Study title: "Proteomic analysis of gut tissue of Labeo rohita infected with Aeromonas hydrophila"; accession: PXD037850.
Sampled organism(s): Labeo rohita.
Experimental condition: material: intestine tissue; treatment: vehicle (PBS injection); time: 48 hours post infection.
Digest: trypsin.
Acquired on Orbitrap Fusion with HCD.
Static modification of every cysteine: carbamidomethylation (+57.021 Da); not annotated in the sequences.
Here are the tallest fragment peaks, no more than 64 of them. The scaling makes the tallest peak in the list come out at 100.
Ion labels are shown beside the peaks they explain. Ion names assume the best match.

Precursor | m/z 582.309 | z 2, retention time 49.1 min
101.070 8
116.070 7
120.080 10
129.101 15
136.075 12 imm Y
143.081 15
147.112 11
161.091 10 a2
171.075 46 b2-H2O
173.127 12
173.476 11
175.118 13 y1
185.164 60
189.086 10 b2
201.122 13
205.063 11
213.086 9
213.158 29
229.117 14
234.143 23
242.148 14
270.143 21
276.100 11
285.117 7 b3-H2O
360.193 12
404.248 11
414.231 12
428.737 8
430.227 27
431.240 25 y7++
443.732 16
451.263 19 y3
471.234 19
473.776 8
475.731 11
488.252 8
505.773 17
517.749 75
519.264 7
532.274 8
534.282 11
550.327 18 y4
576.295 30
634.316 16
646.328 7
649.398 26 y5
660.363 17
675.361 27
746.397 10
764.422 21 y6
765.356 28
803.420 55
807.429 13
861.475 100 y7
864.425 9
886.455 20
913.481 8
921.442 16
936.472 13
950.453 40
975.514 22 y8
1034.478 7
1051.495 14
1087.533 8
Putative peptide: STNPDVVYLR (prob. 98%)
Modifications: none
Monoisotopic mass: 1162.5982 Da
Share of listed intensity explained: 27%
Species: Labeo rohita
Neutral mass: 1162.603 Da
Order not shown by the fragments: S1-T2, Y8-L9
Likely co-fragmented peptide: VIM[Oxidation]GAVGDAVSK [z=2] - y1 at 147.112, b2 at 213.158, y2 at 234.143, b3 at 360.193, y4 at 404.248, b5 at 488.252, y6 at 576.295, y7 at 675.361, y8 at 746.397, y9 at 803.420, y10 at 950.453